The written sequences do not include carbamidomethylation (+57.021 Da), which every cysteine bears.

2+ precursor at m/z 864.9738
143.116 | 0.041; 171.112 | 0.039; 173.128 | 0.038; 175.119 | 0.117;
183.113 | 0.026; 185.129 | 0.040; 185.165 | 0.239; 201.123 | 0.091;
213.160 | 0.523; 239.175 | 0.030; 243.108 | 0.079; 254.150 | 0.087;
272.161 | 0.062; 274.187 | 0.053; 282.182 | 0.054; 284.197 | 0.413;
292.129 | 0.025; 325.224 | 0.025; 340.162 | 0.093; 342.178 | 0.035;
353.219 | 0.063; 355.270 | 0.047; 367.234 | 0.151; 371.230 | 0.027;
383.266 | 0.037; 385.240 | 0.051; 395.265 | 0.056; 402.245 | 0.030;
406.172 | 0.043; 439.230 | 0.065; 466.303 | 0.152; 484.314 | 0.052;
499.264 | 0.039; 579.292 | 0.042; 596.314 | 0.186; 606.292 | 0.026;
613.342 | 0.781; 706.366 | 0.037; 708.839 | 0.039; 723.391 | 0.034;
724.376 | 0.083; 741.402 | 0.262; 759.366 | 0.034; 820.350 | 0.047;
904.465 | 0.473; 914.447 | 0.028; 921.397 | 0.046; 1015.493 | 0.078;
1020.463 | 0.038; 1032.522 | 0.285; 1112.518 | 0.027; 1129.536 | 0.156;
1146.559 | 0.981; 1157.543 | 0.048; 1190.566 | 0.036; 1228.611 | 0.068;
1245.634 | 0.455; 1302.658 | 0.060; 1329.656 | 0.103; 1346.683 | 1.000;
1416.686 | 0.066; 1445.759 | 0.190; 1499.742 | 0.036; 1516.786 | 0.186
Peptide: VLAVTVNQYQPNQVR 99%
Modified residues: none
Precursor error: +0.7 ppm
Bond coverage: 12 of 14
Observed mass: 1727.933 Da
Cleavage: one end was not made by the enzyme
Ions assigned:
171.112: internal-AV
173.128: internal-VT-CO
175.119: y(1)
183.113: internal-VT-H2O
185.129: internal-LA
185.165: a(2)
201.123: internal-VT
213.160: b(2)
243.108: internal-NQ
254.150: internal-AVT-H2O
272.161: internal-AVT
274.187: y(2)
284.197: b(3)
292.129: internal-QY
340.162: internal-QPN
342.178: internal-VNQ
355.270: a(4)
371.230: internal-AVTV
383.266: b(4)
402.245: y(3)
406.172: internal-NQY
439.230: internal-PNQV
466.303: b(5)-H2O
484.314: b(5)
499.264: y(4)-NH3
596.314: y(5)-NH3
613.342: y(5)
724.376: y(6)-NH3
741.402: y(6)
904.465: y(7)
1015.493: y(8)-NH3
1032.522: y(8)
1129.536: y(9)-NH3
1146.559: y(9)
1228.611: y(10)-NH3
1245.634: y(10)
1329.656: y(11)-NH3
1346.683: y(11)
1445.759: y(12)
1516.786: y(13)

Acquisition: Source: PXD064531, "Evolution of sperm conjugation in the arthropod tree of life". For digestion, trypsin was used. MS used: Orbitrap Fusion Lumos.